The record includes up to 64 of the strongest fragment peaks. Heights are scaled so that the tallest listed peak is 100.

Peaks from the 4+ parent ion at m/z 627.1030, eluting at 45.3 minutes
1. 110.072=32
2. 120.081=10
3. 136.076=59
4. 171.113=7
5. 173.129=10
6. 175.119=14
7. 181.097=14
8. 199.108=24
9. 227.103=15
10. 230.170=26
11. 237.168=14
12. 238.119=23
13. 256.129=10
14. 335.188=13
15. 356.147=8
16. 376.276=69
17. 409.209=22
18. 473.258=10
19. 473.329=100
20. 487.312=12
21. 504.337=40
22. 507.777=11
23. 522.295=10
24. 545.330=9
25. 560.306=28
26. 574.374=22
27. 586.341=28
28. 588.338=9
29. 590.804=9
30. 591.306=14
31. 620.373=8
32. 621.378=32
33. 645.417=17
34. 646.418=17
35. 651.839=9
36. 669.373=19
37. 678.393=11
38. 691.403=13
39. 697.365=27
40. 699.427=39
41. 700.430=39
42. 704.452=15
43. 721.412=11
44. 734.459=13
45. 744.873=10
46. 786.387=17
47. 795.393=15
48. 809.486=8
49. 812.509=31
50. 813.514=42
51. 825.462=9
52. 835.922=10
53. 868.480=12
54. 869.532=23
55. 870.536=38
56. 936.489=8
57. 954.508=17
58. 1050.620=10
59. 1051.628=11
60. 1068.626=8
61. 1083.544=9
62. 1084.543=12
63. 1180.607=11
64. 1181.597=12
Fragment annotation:
m/z 376.276: y1 +K[TMT6plex]
m/z 504.337: y2 +Q
m/z 704.452: y4 +SL
m/z 651.839: b9^2+
m/z 744.873: b11^2+ +GE
m/z 795.393: b12^2+ +T
m/z 487.312: y2-NH3
m/z 786.387: b12-H2O^2+
m/z 835.922: b13-H2O^2+
m/z 110.072: imm(H)
m/z 136.076: imm(Y)
m/z 230.170: intact tag
Suggested sequence: [TMT6plex]-AEVIM[Oxidation]NYHVGETVLSLQK[TMT6plex]
P(correct): 0.90
Competing matches: none found
Formula: C106[13C]8H187N25[15N]2O33S | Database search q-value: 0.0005

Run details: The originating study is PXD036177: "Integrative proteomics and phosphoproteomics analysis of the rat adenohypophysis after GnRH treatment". Sample: Rattus norvegicus. Conditions of this sample: material: adenohypophysis; multiplexed conditions: negative control and GnRH (gonadorelin) treated. Digested with trypsin. Instrument = Q Exactive HF; fragmentation = HCD.